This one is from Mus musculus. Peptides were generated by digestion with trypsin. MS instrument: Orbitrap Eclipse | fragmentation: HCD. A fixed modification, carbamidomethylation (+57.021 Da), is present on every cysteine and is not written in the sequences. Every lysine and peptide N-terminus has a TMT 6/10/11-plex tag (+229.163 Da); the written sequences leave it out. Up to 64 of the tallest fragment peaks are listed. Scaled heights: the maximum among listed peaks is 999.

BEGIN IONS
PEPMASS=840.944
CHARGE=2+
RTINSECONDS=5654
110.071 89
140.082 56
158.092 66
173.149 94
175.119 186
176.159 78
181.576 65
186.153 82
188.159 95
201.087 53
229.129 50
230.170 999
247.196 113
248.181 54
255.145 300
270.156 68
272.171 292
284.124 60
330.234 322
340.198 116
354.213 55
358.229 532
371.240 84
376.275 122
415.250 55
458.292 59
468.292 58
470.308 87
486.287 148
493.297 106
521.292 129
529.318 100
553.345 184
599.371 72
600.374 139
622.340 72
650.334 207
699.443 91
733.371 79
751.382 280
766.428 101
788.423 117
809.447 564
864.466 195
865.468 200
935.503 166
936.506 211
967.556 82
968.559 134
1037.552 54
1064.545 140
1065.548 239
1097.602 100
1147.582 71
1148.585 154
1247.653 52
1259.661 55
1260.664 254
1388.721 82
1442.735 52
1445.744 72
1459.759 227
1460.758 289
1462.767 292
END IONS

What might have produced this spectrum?
QYETLAEM(+15.99)VVPR
Match probability: 99%

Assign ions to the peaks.
y1-NH3+ 158.092, y1+ 175.119, cleaved tag 230.170, y2-NH3+ 255.145, y2+ 272.171, a1+ 330.234, y3-NH3+ 354.213, b1+ 358.229, y3+ 371.240, y4+ 470.308, a2+ 493.297, b2+ 521.292, y5-CH4SO+ 553.345, a3+ 622.340, b3+ 650.334, b4-H2O+ 733.371, b4+ 751.382, b5+ 864.466, b5+ isotope 865.468, b6+ 935.503, y9-CH4SO+ 967.556, b7+ 1064.545, b8-CH4SO+ 1147.582, y11-CH4SO+ 1259.661